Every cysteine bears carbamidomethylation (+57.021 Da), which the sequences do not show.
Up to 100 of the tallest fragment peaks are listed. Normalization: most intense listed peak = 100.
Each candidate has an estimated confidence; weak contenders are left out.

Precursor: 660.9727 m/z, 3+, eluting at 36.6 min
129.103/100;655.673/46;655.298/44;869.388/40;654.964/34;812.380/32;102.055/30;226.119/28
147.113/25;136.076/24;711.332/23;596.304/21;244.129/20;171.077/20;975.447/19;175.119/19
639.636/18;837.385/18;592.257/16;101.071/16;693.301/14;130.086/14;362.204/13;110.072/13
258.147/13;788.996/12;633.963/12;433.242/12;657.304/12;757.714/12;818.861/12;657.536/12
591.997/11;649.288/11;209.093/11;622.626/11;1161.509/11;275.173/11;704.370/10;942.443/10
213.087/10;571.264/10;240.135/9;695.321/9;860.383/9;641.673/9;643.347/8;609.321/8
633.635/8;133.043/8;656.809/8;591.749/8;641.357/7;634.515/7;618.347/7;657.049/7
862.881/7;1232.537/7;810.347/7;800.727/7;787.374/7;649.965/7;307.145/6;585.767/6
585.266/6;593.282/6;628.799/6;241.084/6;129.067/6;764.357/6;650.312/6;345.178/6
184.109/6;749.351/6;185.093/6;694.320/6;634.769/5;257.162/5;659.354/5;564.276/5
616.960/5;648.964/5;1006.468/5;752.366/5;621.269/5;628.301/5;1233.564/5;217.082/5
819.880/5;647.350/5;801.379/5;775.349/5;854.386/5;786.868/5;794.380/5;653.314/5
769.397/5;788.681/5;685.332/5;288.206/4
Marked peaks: y1+ = 147.113; y2+ = 275.173; y3+ = 362.204; y4+ = 433.242; y5+ = 596.304; y6+ = 711.332; y7+ = 812.380; y8+ = 975.447; y10+ = 1161.509; y11+ = 1232.537; y14++ = 818.861; y15++ = 869.388; y16+++ = 622.626; b2+ = 244.129; b3+ = 345.178; b6+ = 749.351; b10++ = 585.266; b12++ = 693.301; b14++ = 810.347; y1-H2O+ = 129.103; y1-NH3+ = 130.086; y2-H2O+ = 257.162; y2-NH3+ = 258.147; y14-CH4SO++ = 786.868; y15-CH4SO++ = 837.385; b2-H2O+ = 226.119; b8-NH3+ = 860.383; prec-CH4SO+++ = 639.636; prec-H2O+++ = 654.964; prec-NH3+++ = 655.298; imm(Q) = 101.071; imm(E) = 102.055; imm(Y) = 136.076; b10++ iso1 = 585.767; y14-CH4SO++ iso1 = 787.374
ID: DKTM(ox)EKAGEYTDYASQK, 90%
Modified residues: oxidation on M4; Calculated monoisotopic mass: 1979.8782 Da; Mass error: +9.1 ppm; Explained intensity: 55%; Cleavages seen: 13 of 16; Order not fixed by the main ion series: M4-K6, G8-E9

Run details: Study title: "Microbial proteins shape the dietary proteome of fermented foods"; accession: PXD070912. Conditions of this sample: material: tempeh; extract: SDS lysate, S-Trap tryptic peptides. The digesting enzyme was trypsin. The peptide ions were fragmented by HCD; the mass spectrometer was Orbitrap Exploris 480.